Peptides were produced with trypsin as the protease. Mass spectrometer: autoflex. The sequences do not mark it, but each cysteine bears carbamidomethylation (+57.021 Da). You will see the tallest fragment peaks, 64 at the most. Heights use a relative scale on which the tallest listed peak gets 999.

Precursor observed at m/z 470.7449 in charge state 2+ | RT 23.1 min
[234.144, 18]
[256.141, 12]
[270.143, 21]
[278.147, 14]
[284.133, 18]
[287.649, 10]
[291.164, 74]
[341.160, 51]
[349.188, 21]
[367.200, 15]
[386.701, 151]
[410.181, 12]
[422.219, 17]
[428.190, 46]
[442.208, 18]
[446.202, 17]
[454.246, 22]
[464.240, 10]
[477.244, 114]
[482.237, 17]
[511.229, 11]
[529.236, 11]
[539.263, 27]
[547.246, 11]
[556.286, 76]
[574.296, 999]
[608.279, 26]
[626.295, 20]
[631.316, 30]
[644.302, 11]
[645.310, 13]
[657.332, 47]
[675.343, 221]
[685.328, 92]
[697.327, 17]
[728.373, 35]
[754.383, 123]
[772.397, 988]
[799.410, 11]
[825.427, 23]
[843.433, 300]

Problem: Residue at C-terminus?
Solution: Lysine (K)

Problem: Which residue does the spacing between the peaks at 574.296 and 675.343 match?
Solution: Measured gap 101.047 versus residue mass 101.048: a match to threonine (T).

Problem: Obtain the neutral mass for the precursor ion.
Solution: The expression (m/z − 1.00728) × 2 evaluates to 939.475 Da.

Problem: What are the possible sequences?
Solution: PAPTPWGSK
Reliability: almost certain, 99%
Not ruled out: n/a

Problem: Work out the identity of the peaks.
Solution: 234.144: y2 +SK | 291.164: y3 +G | 477.244: y4 +W | 574.296: y5 +P | 287.649: y5++ | 675.343: y6 +T | 772.397: y7 +P | 386.701: y7++ | 843.433: y8 +A | 422.219: y8++ | 367.200: b4 | 556.286: y5-H2O | 657.332: y6-H2O | 754.383: y7-H2O | 825.427: y8-H2O | 349.188: b4-H2O | 270.143: int(APT) | 341.160: int(PWG) | 428.190: int(PWGS) | 442.208: int(TPWG) | 482.237: int(PTPW) | 539.263: int(PTPWG) | 626.295: int(PTPWGS)

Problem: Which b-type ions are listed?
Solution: b4.